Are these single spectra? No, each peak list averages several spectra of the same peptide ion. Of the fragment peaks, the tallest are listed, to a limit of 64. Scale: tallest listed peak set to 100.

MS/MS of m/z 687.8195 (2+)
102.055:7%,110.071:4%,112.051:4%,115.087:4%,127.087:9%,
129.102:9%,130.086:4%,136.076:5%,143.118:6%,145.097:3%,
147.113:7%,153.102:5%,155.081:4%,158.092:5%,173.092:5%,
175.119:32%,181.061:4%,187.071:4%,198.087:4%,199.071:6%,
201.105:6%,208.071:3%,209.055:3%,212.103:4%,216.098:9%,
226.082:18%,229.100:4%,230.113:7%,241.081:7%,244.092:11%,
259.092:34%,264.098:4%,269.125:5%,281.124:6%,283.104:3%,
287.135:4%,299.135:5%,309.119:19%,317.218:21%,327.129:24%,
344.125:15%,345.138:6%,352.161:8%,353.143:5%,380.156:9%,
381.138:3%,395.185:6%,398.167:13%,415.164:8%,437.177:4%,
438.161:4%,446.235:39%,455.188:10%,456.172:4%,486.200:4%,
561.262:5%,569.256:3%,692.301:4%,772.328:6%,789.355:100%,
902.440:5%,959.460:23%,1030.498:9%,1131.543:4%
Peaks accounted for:
m/z 789.355: y7
m/z 446.235: y4
m/z 175.119: y1
m/z 327.129: b3-18
m/z 959.460: y9
m/z 226.082: b2-18
m/z 344.125: internal PMD
m/z 398.167: b4-18
m/z 244.092: b2
m/z 455.188: b5-18
m/z 216.098: a2
m/z 1030.498: y10
m/z 415.164: internal PMDA
m/z 230.113: internal TAG
m/z 102.055: a1
m/z 201.105: internal PM-28
m/z 345.138: b3
m/z 772.328: y7-17
m/z 395.185: y7^2
m/z 173.092: internal TA
m/z 561.262: y5
m/z 902.440: y8
m/z 158.092: y1-17
m/z 1131.543: y11
m/z 287.135: y2-17
m/z 486.200: internal PMDAA
m/z 187.071: internal DA
m/z 212.103: internal TAG-18
m/z 456.172: b5-17
m/z 692.301: y6
m/z 155.081: internal TA-18
m/z 229.100: internal PM
m/z 569.256: b6-17
m/z 145.097: internal TA-28
Match: ENTAGIPMDAAER
ID confidence: high
Mods: none; Share of listed intensity explained: 66%; Backbone bonds with an ion: 9 of 12; Order not shown by the fragments: E1-N2, A10-E12

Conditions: The origin of the sample is Escherichia coli. Fragmentation by HCD.